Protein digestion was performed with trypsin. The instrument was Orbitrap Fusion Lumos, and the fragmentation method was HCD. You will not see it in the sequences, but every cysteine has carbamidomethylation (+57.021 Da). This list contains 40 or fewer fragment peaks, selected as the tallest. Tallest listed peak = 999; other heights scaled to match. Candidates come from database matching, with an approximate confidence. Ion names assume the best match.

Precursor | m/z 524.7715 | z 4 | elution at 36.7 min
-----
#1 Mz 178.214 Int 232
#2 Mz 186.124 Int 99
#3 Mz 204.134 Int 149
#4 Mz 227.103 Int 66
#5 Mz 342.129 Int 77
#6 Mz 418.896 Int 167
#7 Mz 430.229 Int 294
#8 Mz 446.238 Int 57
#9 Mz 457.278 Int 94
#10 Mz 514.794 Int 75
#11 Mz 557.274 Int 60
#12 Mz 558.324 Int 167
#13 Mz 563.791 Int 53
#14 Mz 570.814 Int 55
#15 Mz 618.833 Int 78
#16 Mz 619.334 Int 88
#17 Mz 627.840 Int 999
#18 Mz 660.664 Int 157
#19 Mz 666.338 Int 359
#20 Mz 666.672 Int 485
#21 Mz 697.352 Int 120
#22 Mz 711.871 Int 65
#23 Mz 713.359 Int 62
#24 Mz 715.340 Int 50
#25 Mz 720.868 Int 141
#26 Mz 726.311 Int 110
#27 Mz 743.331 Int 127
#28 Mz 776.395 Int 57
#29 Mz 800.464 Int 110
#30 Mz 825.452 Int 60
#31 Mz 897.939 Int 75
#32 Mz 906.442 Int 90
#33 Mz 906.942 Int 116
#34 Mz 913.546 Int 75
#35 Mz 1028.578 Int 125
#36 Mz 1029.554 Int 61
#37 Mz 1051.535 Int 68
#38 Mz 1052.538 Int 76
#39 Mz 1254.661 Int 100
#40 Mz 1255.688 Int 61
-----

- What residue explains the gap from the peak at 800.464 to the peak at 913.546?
  The observed gap, 113.082, agrees with the residue mass of leucine or isoleucine (L/I), 113.084.

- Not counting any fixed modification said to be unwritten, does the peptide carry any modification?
  Reportable modification: yes; a diglycine remnant of ubiquitin on K13.

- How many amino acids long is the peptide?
  18 residues in total.

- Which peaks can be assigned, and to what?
  204.134 is y2+, 430.229 is y4+, 558.324 is y5+, 800.464 is y6+, 913.546 is y7+, 457.278 is y7++, 1028.578 is y8+, 514.794 is y8++, 1254.661 is y10+, 627.840 is y10++, 418.896 is y10+++, 720.868 is y12++, 906.442 is y15++, 666.338 is y17+++, 713.359 is b7+, 186.124 is y2-H2O+, 618.833 is y10-H2O++, 619.334 is y10-NH3++, 711.871 is y12-H2O++, 776.395 is y13-NH3++, 897.939 is y15-NH3++, 227.103 is internal EP, 342.129 is internal PED, 697.352 is internal PEDLK[GG], 825.452 is internal PEDLK[GG]K, 666.672 is y17+++ 13C, 906.942 is y15++ 13C

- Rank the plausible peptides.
  VGKNEQGEPEDLK[GG]KPEGK
Confidence: 98%

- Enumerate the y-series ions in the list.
  y2, y4, y5, y6, y7, y8, y10, y12, y15 and y17.